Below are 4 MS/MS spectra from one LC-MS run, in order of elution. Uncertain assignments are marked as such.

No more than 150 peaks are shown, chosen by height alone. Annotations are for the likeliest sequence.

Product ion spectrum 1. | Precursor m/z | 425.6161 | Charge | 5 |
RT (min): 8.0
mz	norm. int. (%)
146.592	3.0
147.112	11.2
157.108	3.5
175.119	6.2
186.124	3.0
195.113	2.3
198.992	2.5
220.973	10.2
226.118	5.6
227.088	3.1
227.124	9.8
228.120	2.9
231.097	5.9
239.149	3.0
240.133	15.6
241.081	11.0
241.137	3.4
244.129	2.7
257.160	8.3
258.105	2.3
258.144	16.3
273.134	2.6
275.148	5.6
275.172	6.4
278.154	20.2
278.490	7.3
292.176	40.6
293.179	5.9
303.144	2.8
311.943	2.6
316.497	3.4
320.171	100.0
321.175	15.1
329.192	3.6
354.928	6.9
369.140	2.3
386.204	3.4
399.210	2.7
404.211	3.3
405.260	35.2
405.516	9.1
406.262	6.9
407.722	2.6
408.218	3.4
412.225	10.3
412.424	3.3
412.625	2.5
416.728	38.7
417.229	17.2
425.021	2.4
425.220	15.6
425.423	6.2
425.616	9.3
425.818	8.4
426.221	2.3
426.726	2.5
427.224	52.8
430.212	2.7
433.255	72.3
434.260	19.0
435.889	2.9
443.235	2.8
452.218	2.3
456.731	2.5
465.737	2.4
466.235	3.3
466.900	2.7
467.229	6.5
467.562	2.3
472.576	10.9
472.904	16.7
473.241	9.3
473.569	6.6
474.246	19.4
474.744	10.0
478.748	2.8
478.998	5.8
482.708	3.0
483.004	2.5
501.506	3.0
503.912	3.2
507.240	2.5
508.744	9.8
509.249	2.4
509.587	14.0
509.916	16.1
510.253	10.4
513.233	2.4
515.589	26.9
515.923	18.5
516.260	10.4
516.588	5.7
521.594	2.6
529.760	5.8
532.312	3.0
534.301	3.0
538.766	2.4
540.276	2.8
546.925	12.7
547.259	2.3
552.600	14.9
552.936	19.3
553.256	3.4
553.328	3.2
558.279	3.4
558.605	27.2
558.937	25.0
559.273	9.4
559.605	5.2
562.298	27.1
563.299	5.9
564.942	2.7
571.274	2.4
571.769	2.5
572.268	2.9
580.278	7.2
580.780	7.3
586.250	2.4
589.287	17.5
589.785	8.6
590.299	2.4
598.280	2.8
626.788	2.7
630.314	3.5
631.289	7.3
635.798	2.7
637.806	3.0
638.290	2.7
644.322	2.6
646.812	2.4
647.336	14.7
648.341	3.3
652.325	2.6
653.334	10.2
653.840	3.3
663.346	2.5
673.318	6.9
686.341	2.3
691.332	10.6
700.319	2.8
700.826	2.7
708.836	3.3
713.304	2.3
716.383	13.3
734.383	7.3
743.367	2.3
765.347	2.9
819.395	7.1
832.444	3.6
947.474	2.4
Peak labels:
mz,ion
147.112,y1
275.172,y2
404.211,y3
532.312,y4
647.336,y5
832.444,y7
416.728,y7++
278.154,y7+++
316.497,y8+++
538.766,y9++
653.334,y11++
435.889,y11+++
521.594,y13+++
320.171,b2
433.255,b3
562.298,b4
691.332,b5
819.395,b6
947.474,b7
474.246,b7++
589.287,b9++
646.812,b10++
257.160,y2-H2O
258.144,y2-NH3
386.204,y3-H2O
630.314,y5-NH3
407.722,y7-H2O++
408.218,y7-NH3++
529.760,y9-H2O++
580.278,y10-H2O++
644.322,y11-H2O++
708.836,y12-NH3++
303.144,b2-NH3
273.134,b4-NH3++
673.318,b5-H2O
465.737,b7-NH3++
580.780,b9-NH3++
637.806,b10-H2O++
638.290,b10-NH3++
292.176,a2
405.260,a3
534.301,a4
663.346,a5
425.616,parent^5
186.124,int. GK
231.097,int. TE
244.129,int. KD
278.490,y7+++ 13C
293.179,a2 13C
321.175,b2 13C
406.262,a3 13C
417.229,y7++ 13C
425.818,parent^5 13C
434.260,b3 13C
474.744,b7++ 13C
563.299,b4 13C
589.785,b9++ 13C
648.341,y5 13C
653.840,y11++ 13C
Sequences that fit:
- RYLEEQKTEN(deam)GKDKEQK, 0.99
Chemical formula: C89H146N26O34
Precursor error: -2.5 ppm
Protein: Thyroid hormone receptor-associated protein 3 (THRAP3, Q9Y2W1)
Residues the ladder does not order: R1-Y2, G11-K12

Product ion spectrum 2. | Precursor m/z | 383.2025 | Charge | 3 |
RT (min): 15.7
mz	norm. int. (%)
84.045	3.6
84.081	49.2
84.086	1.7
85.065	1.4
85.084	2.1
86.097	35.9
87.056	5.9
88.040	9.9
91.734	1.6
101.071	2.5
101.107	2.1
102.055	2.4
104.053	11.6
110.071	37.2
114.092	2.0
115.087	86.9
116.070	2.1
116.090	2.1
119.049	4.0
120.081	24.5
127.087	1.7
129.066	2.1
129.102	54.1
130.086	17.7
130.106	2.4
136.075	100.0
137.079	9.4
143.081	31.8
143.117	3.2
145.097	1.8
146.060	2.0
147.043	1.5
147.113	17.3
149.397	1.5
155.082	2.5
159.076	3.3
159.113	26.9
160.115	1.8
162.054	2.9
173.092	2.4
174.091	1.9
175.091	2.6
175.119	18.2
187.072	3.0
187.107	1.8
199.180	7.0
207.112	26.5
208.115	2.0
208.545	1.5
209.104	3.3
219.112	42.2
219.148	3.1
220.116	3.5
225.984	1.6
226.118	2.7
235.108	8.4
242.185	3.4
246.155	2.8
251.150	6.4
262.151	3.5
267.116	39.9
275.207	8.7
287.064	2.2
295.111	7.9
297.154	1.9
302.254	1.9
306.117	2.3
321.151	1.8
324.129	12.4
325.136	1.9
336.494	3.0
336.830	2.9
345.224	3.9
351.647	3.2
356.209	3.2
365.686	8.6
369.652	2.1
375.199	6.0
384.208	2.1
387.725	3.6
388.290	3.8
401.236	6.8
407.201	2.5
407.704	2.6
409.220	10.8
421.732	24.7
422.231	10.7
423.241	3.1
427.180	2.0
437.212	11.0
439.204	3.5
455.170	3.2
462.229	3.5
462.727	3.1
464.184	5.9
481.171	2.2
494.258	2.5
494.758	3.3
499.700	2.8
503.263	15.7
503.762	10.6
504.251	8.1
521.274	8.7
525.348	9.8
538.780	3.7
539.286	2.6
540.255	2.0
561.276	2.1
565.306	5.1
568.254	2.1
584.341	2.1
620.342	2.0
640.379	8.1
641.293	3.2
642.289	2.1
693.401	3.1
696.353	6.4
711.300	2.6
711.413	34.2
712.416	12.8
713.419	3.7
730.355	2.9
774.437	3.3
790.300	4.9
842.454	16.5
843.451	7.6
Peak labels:
mz,ion
147.113,y1
275.207,y2
388.290,y3
525.348,y4
640.379,y5
711.413,y6
356.209,y6++
842.454,y7
421.732,y7++
503.263,y8++
538.780,y9++
143.081,b2
129.102,y1-H2O
130.086,y1-NH3
693.401,y6-H2O
494.258,y8-H2O++
115.087,a2
159.076,int. AD-CO
187.072,int. AD
207.112,int. AY-CO
235.108,int. AY
242.185,int. LK
251.150,int. HL
267.116,int. YM-CO
295.111,int. YM
324.129,int. ADH
437.212,int. ADHL
455.170,int. MADH
481.171,int. YMAD
84.081,imm(K-NH3)
86.097,imm(L/I)
88.040,imm(D)
101.107,imm(K)
104.053,imm(M)
110.071,imm(H)
136.075,imm(Y)
85.084,imm(K-NH3) 13C
116.090,a2 13C
130.106,y1-H2O 13C
137.079,imm(Y) 13C
208.115,int. AY-CO 13C
422.231,y7++ 13C
503.762,y8++ 13C
539.286,y9++ 13C
712.416,y6 13C
713.419,y6 13C2
843.451,y7 13C
Sequences that fit:
- AAYMADHLKK, 0.99
Chemical formula: C51H82N14O14S
Precursor error: +0.1 ppm
Protein: POZ-, AT hook-, and zinc finger-containing protein 1 (PATZ1, Q9HBE1)
Residues the ladder does not order: none

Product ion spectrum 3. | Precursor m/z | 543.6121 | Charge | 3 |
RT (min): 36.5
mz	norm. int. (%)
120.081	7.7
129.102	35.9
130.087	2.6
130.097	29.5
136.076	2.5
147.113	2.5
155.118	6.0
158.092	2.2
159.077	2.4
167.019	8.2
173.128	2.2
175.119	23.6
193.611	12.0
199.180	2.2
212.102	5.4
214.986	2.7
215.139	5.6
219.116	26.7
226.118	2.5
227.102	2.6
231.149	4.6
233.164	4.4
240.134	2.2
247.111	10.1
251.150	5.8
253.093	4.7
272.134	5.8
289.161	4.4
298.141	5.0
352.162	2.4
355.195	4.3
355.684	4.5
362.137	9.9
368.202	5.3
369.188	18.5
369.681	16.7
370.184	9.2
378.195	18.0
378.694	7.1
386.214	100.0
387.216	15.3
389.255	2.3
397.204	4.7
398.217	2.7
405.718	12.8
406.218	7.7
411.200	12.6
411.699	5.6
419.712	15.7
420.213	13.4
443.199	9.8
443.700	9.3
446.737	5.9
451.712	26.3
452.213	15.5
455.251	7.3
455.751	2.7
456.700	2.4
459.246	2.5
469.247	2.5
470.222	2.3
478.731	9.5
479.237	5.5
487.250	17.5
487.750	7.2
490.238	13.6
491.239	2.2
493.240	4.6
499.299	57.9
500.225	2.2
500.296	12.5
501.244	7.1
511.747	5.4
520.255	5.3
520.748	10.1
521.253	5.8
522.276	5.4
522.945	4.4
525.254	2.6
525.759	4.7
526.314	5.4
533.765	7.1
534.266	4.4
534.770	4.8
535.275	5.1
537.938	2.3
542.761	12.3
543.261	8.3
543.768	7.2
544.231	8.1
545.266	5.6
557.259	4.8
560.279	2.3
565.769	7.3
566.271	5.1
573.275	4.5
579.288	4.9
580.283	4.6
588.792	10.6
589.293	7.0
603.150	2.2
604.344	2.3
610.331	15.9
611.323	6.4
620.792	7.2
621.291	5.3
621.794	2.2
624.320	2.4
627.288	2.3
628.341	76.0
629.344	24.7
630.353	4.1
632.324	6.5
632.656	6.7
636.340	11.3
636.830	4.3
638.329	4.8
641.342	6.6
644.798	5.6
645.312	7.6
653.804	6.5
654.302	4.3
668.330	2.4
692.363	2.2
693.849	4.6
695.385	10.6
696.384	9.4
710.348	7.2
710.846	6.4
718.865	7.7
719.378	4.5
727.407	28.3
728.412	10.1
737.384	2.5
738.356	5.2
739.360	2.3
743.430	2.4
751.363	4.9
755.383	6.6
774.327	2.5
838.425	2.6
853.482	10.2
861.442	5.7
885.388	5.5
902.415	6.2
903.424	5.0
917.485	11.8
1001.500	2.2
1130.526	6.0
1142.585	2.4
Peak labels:
mz,ion
175.119,y1
289.161,y2
386.214,y3
193.611,y3++
499.299,y4
628.341,y5
727.407,y6
620.792,y10++
389.255,b3
526.314,b4
641.342,b5
755.383,b6
378.195,b6++
902.415,b7
451.712,b7++
501.244,b8++
1130.526,b9
565.769,b9++
158.092,y1-NH3
272.134,y2-NH3
368.202,y3-H2O
369.188,y3-NH3
610.331,y5-H2O
588.792,y10-CH4SO++
668.330,y11-H2O++
624.320,b5-NH3
738.356,b6-NH3
369.681,b6-NH3++
838.425,b7-CH4SO
885.388,b7-NH3
443.199,b7-NH3++
557.259,b9-NH3++
522.276,parent-CH4SO+++
537.938,parent-NH3+++
212.102,int. PN
219.116,int. M(ox)V-CO
247.111,int. M(ox)V
251.150,int. LH
253.093,int. HD
398.217,int. FLH
120.081,imm(F)
370.184,b6-NH3++ 13C
378.694,b6++ 13C
387.216,y3 13C
443.700,b7-NH3++ 13C
452.213,b7++ 13C
566.271,b9++ 13C
589.293,y10-CH4SO++ 13C
621.291,y10++ 13C
621.794,y10++ 13C2
629.344,y5 13C
728.412,y6 13C
739.360,b6-NH3 13C
903.424,b7 13C
Sequences that fit:
- KFLHDNM(ox)VEIPNR, 0.99
Chemical formula: C71H113N21O21S
Precursor error: +0.3 ppm
Protein: DNA ligase 3 (LIG3, P49916)
Residues the ladder does not order: K1-L3

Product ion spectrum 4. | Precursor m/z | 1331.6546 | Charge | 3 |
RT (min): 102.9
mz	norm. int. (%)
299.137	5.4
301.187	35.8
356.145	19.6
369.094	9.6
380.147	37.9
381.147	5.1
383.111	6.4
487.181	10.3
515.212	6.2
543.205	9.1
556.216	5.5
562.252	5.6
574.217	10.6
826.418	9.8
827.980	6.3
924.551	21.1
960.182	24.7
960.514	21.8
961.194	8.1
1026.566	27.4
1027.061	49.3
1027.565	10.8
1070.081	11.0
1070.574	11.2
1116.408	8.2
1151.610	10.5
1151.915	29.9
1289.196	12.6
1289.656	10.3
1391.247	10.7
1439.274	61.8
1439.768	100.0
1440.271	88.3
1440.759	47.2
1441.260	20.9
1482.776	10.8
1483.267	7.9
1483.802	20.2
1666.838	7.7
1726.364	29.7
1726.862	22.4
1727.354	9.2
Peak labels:
mz,ion
301.187,y3
924.551,y9
1026.566,y19++
1070.081,y20++
1439.274,y27++
1482.776,y28++
380.147,b3
543.205,b4
1116.408,b9
515.212,a4
356.145,int. PEE
574.217,int. PEEMS
381.147,b3 13C
1027.061,y19++ 13C
1027.565,y19++ 13C2
1070.574,y20++ 13C
1439.768,y27++ 13C
1440.271,y27++ 13C2
1483.267,y28++ 13C
Sequences that fit:
- TDYYPEEMSPPLMNSVSPPQALLQENHPSVIVQPGK, 0.60

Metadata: The sample was taken from Homo sapiens. Experimental condition: method: label-free. Digestion: trypsin. Ion dissociation was performed by HCD.